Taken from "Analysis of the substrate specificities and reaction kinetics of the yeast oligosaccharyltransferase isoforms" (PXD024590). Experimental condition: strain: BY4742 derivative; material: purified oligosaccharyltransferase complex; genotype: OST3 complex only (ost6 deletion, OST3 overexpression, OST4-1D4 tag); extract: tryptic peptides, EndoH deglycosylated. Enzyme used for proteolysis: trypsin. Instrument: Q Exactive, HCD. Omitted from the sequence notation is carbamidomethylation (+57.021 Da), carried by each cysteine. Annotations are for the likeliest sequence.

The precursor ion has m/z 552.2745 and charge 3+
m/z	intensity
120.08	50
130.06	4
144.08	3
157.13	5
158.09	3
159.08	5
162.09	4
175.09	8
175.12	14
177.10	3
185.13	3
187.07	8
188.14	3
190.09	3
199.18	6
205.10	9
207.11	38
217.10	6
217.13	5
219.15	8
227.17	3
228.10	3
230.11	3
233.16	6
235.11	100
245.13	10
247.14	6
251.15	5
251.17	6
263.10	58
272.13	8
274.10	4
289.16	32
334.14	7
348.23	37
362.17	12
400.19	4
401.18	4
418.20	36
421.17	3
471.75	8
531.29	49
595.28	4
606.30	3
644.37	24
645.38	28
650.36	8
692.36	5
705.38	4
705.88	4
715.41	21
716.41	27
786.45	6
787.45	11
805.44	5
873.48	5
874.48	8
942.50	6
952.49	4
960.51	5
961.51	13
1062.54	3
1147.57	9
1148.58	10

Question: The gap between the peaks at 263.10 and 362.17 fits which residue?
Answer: Peak-to-peak difference 99.07; matches valine (V), residue mass 99.07.

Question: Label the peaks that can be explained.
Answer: 175.12 is y1+ +R | 289.16 is y2+ +N | 418.20 is y3+ +E | 531.29 is y4+ +L | 644.37 is y5+ +L | 715.41 is y6+ +A | 786.45 is y7+ +A | 873.48 is y8+ +S | 960.51 is y9+ +S | 263.10 is b2+ +DF | 362.17 is b3+ +V | 158.09 is y1-NH3+ | 272.13 is y2-NH3+ | 400.19 is y3-H2O+ | 401.18 is y3-NH3+ | 942.50 is y9-H2O+ | 471.75 is y9-H2O++ | 235.11 is a2+ | 157.13 is int(AL-CO) | 159.08 is int(SA) | 177.10 is int(FG-CO) | 185.13 is int(AL) | 187.07 is int(GE) | 199.18 is int(LL-CO) | 205.10 is int(FG) | 219.15 is int(FV-CO) | 227.17 is int(LL) | 230.11 is int(SAA) | 247.14 is int(FV) | 274.10 is int(GES) | 334.14 is int(FGE) | 421.17 is int(FGES) | 120.08 is immonium F

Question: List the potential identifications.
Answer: DFVFGESSAALLENR
Confidence: firm, 99%